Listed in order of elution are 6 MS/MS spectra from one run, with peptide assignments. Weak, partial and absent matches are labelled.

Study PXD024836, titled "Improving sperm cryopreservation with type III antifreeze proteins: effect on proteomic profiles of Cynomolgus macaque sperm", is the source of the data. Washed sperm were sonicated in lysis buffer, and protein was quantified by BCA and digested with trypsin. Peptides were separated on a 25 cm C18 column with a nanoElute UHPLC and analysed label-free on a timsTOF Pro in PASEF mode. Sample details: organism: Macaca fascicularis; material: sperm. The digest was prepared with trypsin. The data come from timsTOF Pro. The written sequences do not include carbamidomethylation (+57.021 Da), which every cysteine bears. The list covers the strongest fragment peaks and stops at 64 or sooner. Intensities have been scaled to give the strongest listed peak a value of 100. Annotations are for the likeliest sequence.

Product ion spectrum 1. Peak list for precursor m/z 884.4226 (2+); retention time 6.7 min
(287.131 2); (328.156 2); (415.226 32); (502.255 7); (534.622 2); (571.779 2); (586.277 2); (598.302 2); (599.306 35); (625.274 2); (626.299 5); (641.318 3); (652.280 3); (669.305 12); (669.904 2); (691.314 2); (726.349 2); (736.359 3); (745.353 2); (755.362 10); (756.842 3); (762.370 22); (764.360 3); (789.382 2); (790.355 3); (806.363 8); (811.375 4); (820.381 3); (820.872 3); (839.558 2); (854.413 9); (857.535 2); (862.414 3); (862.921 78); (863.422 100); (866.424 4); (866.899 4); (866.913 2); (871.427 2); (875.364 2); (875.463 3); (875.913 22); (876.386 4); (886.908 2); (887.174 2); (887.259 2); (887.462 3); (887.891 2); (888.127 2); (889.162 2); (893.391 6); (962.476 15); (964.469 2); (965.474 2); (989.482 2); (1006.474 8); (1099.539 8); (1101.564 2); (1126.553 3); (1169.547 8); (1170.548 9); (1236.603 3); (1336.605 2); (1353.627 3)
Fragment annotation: y4 (415.226), y5 (502.255), y6 (599.306), b10-NH3++ (625.274), b5-NH3 (652.280), b5 (669.305), y7-NH3 (745.353), y13++ (755.362), y7 (762.370), b6 (806.363), b14++ (811.375), y8 (875.463), precursor-NH3++ (875.913), b7-NH3 (876.386), b7 (893.391), y9 (962.476), b8 (1006.474), y10 (1099.539), b9 (1169.547), b9 isotope (1170.548), y11 (1236.603), b11-NH3 (1336.605), b11 (1353.627)
Peptide call: SK(+43.01)CLHHSIYPSPGNK (strong); alternatively (+43.01)-SKCLHHSIYPSPGNK (very weak)
Precursor mass error: -12.2 ppm; Bonds covered: 10 of 14; Observed mass: 1766.831 Da

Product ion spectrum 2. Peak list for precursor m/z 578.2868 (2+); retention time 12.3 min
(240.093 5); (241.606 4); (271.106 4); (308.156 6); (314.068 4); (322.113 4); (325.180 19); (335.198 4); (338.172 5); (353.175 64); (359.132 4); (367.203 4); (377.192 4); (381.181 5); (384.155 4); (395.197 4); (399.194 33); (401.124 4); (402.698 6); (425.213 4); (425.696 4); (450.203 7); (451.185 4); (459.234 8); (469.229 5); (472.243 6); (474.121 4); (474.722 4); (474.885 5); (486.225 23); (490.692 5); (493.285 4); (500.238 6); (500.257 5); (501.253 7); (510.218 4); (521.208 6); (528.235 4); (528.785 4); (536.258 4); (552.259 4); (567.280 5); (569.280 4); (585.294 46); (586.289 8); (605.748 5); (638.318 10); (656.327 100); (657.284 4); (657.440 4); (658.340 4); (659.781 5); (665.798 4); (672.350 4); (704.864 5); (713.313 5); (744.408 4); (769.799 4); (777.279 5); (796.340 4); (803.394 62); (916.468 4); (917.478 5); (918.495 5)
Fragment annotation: b2 (240.093), a3 (325.180), b3 (353.175), y3-H2O (381.181), AVSH internal (395.197), y3 (399.194), y4 (486.225), b4 (500.238), y5-H2O (567.280), precursor-H2O++ (569.280), y5 (585.294), y6-H2O (638.318), y6 (656.327), y7 (803.394), y8 (916.468), y8 isotope (917.478)
Peptide call: (-18.01)-EQLFAVSHDK (moderate)
Observed mass: 1154.559 Da

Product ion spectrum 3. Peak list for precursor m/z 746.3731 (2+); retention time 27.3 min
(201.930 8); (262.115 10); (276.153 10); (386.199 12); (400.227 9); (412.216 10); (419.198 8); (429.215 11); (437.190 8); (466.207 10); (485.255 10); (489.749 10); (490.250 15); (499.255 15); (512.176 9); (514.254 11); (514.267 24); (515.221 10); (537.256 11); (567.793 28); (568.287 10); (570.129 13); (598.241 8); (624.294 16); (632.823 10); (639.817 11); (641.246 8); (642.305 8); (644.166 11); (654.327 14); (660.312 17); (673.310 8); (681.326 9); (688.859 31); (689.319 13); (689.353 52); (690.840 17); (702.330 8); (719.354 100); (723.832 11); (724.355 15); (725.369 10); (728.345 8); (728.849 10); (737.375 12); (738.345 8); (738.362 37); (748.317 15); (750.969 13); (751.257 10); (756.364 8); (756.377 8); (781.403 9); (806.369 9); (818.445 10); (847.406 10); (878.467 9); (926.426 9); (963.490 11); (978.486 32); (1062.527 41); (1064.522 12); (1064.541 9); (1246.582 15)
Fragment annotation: b4-H2O (412.216), y3 (485.255), b5-NH3 (514.254), b6-H2O (642.305), b6 (660.312), y11-NH3++ (681.326), y5-NH3 (702.330), y5 (719.354), precursor-H2O++ (737.375), b7-NH3 (756.377), y8 (1062.527)
Peptide call: LTNTTEIPHYFR (weak)
Observed mass: 1490.732 Da

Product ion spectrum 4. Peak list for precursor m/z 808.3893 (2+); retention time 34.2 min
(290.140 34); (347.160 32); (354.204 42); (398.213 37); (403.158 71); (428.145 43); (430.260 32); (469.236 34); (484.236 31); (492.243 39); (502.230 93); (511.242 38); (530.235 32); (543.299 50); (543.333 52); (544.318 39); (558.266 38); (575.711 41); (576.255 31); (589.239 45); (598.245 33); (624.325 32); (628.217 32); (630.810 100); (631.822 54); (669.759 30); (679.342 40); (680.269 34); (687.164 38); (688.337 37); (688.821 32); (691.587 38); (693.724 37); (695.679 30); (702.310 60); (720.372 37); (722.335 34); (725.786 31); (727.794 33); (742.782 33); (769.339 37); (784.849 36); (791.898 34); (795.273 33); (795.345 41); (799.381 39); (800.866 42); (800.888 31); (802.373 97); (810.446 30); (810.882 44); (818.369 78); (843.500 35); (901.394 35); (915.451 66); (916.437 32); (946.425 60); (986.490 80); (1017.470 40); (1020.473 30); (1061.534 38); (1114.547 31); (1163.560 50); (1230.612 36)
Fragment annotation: y2 (290.140), y3 (347.160), b4 (403.158), b5 (502.230), y6 (688.337), precursor-H2O++ (799.381), y7 (802.373), y8 (915.451), y9 (986.490), y10 (1114.547)
Peptide call: MGVDVQALNNQVGDR (strong)
Precursor mass error: -8.9 ppm; Bonds covered: 8 of 14; Observed mass: 1614.764 Da; Cleavage: one end was not made by the enzyme

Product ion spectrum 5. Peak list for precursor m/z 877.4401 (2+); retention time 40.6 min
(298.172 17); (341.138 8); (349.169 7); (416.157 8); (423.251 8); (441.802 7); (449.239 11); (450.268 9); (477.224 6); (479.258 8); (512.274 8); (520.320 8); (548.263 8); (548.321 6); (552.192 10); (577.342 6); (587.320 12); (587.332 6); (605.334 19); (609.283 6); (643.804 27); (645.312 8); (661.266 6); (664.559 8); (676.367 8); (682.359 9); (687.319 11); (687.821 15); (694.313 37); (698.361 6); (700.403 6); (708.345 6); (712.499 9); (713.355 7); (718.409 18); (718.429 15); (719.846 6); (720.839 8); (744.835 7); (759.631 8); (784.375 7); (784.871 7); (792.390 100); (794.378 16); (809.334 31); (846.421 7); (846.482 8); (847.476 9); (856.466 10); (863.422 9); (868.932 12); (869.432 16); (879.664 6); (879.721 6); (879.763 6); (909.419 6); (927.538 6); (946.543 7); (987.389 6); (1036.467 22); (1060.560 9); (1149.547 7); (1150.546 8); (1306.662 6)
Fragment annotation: PLS internal (298.172), y4 (449.239), b5-H2O (450.268), a6 (577.342), b6-H2O (587.332), b6 (605.334), y12++ (643.804), y13++ (687.319), y13++ isotope (687.821), y7 (694.313), b7-H2O (700.403), b7 (718.429), y15++ (792.390), y8 (809.334), b8 (846.482), precursor-NH3++ (868.932), precursor-NH3++ isotope (869.432), b9-H2O (927.538), y10 (1036.467), b10 (1060.560), y11 (1149.547), y11 isotope (1150.546)
Peptide call: GIPLSHLQVDGGMTSNK (very strong)
Precursor mass error: -9.8 ppm; Bonds covered: 9 of 16; Observed mass: 1752.866 Da; Cleavage: one end was not made by the enzyme

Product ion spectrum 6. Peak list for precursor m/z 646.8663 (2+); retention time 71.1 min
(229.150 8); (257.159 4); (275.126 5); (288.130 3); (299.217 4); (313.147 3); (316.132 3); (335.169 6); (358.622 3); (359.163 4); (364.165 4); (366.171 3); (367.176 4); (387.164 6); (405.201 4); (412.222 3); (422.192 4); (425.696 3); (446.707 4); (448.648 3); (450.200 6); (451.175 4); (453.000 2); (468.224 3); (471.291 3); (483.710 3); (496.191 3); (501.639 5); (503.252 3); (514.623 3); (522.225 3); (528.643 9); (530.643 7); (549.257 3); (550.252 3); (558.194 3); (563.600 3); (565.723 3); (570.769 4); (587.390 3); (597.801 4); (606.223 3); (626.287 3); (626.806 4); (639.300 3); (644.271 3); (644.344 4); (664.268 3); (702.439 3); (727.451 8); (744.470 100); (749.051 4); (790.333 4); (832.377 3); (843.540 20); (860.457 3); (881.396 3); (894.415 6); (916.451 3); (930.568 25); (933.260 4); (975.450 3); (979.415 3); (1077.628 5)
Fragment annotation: y2-NH3 (257.159), b5 (450.200), PFLI internal (471.291), b6 (549.257), y6-NH3 (727.451), y6 (744.470), y7 (843.540), y8 (930.568), y9 (1077.628)
Peptide call: GSAFSVPFLIVR (moderate)
Observed mass: 1291.718 Da